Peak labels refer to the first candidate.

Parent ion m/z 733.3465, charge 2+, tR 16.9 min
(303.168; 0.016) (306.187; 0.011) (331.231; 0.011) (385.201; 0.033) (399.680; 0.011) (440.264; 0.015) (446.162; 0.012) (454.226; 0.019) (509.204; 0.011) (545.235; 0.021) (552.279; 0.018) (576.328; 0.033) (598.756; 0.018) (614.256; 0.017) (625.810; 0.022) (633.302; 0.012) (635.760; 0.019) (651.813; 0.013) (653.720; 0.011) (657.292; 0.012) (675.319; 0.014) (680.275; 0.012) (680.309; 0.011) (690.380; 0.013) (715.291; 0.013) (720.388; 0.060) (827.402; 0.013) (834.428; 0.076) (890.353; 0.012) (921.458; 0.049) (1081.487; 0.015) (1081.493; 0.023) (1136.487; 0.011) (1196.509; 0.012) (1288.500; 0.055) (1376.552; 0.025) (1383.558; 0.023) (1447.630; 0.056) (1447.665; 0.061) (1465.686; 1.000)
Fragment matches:
331.231 → y3
385.201 → b4
545.235 → b5
576.328 → y6
598.756 → y12^2
614.256 → b6-H2O
720.388 → y8
834.428 → y9
890.353 → b9
921.458 → y10
1081.493 → y11
1196.509 → y12
1465.686 → parent
Best match: VGLDC(cam)SNGSSSAIAK
Certainty: very high
Mods: carbamidomethylation on C5
Elemental formula: C58H100N18O24S
Monoisotopic mass: 1464.6879 Da
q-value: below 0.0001
Precursor neutral mass: 1464.678 Da

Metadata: The sample was digested using trypsin.